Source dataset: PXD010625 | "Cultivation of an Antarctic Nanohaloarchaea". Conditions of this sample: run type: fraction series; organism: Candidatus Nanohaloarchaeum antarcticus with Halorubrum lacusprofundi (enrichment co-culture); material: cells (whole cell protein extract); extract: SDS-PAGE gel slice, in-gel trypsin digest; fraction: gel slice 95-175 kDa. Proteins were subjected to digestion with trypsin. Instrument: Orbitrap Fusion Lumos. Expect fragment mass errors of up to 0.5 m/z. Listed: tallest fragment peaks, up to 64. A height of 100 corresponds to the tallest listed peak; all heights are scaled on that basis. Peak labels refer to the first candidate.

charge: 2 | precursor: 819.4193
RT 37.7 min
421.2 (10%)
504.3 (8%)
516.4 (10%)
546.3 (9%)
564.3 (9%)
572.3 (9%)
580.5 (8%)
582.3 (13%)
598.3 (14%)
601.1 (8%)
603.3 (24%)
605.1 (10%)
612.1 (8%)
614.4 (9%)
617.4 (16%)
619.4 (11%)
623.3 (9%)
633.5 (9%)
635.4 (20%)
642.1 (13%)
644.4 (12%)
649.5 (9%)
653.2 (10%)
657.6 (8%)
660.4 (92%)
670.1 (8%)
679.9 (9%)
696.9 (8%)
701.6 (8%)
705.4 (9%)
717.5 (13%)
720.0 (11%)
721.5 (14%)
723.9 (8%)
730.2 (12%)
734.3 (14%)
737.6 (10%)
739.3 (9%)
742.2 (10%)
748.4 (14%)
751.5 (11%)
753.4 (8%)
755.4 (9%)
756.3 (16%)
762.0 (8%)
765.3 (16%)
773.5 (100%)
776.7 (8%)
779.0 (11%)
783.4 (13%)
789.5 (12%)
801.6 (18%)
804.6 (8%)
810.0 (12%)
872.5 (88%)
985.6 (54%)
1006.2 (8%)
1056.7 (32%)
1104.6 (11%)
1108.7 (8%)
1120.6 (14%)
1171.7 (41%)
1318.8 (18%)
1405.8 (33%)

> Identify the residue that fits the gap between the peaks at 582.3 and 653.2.
The gap comes to 70.9. The residue that fits is alanine (A), residue mass 71.0.

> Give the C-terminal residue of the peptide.
Arginine [R].

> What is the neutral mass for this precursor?
1636.824 Da [(m/z − 1.00728) × 2].

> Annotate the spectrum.
y6: 546.3
b5-H2O: 564.3
b5: 582.3
y7: 603.3
b6-H2O: 635.4
b6: 653.2
y8: 660.4
b7-H2O: 748.4
y9-H2O: 755.4
y9: 773.5
y10: 872.5
y11: 985.6
y12: 1056.7
y13: 1171.7
y14: 1318.8
y15: 1405.8

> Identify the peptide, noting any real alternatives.
TMSFDALVIGGGGSGLR - very strong

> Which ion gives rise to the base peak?
m/z 773.5 is assigned as y9, that is, the last 9 residues (IGGGGSGLR), charge 1+.

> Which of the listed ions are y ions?
y6, y7, y8, y9, y10, y11, y12, y13, y14 and y15.

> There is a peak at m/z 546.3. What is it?
The signal at m/z 546.3 is annotated y6: the last 6 residues (GGSGLR), charge 1+.